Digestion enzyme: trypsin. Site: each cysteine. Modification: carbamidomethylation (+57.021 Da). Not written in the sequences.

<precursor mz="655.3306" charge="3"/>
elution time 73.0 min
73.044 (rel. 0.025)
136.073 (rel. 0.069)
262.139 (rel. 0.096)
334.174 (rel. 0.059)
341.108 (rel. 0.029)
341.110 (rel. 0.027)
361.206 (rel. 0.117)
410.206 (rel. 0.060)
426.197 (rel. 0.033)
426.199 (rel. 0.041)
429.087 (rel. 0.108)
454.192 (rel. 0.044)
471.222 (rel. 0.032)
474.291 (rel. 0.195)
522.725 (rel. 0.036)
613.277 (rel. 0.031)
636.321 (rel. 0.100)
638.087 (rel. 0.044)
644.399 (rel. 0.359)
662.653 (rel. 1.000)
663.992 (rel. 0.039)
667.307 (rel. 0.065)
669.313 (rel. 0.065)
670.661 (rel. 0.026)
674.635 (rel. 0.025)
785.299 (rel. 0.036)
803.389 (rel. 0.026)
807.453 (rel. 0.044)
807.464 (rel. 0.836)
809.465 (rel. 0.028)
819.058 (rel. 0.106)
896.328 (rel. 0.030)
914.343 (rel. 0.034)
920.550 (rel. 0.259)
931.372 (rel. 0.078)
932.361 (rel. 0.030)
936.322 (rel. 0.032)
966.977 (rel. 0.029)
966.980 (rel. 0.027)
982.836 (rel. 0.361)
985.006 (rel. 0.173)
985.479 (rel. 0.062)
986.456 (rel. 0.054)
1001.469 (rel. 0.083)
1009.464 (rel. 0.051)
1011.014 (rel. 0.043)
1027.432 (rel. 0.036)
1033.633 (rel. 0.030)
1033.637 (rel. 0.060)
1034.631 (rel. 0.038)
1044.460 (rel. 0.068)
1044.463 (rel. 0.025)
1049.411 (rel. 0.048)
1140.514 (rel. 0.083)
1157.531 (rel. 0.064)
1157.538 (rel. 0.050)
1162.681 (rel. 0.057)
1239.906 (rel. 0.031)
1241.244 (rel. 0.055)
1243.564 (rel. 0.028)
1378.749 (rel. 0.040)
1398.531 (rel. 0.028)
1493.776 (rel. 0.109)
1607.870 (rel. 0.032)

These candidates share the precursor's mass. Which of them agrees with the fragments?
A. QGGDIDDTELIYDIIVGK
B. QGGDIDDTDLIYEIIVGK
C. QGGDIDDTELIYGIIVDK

Candidate C: QGGDIDDTELIYGIIVDK. Tally of matched b and y ions: 11 for A, 4 for B and 14 for C.

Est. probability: 0.99
Ion assignments: [(807.464, "y7"), (644.399, "y6"), (920.550, "y8"), (474.291, "y4"), (361.206, "y3"), (1493.776, "y13"), (262.139, "y2"), (1140.514, "b11-NH3"), (931.372, "b9"), (136.073, "imm(Y)"), (1044.460, "b10"), (1157.531, "b11"), (1162.681, "y10"), (454.192, "b5-NH3"), (1378.749, "y12"), (1034.631, "y9 M+1"), (785.299, "b8-NH3"), (1027.432, "b10-NH3"), (914.343, "b9-NH3"), (471.222, "b5"), (1033.633, "y9"), (341.110, "b4-NH3")]